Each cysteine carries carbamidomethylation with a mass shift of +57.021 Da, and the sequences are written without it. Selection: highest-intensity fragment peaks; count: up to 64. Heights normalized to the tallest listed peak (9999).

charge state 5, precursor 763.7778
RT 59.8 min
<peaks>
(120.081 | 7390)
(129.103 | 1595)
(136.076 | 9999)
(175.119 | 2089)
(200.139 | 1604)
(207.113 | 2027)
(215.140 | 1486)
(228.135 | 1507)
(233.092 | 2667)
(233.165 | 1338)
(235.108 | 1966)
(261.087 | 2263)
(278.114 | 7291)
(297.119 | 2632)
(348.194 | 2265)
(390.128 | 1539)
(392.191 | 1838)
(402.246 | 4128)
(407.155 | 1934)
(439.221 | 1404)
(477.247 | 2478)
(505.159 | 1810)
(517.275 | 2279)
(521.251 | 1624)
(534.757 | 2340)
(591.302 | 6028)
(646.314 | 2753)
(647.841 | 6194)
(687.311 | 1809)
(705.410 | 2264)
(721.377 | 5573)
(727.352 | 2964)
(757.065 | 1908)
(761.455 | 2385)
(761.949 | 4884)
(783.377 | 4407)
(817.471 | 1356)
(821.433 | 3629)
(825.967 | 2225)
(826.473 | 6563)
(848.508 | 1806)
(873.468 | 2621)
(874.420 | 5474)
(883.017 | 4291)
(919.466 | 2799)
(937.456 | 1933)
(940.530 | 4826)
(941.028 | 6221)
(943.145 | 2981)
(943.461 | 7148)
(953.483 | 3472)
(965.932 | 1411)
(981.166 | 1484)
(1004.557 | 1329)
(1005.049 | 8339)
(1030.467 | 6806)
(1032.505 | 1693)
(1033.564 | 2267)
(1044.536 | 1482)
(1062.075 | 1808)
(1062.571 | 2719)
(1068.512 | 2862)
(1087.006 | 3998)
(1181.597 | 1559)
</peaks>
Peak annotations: {"136.076": "Imm-Y", "120.081": "Imm-F", "1030.467": "b18++", "647.841": "y11++", "591.302": "y10++", "721.377": "y12++", "874.420": "b8", "783.377": "y6", "402.246": "y3", "1087.006": "b19++", "821.433": "y14++", "953.483": "y8", "727.352": "b7", "1068.512": "y9", "646.314": "y5", "477.247": "y8++", "534.757": "y9++", "517.275": "y4", "348.194": "internal-LSF", "175.119": "y1", "207.113": "internal-SF-CO", "235.108": "internal-SF", "392.191": "y6++", "687.311": "b18+++", "200.139": "internal-LN-CO", "129.103": "a2", "1181.597": "y10", "228.135": "internal-LN", "1044.536": "b10", "965.932": "b17++"}
Top candidate: VGHFASQFLGYQQHDSQELLSFLLDGLHEDLNR at M+1
Match probability: 0.90
Formula: C171H253N47O53 | Intensity explained: 51% | Protein: Ubiquitin carboxyl-terminal hydrolase 11 (USP11, P51784)

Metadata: The sample was taken from Homo sapiens. Proteolysis: trypsin. Fragmentation technique: HCD.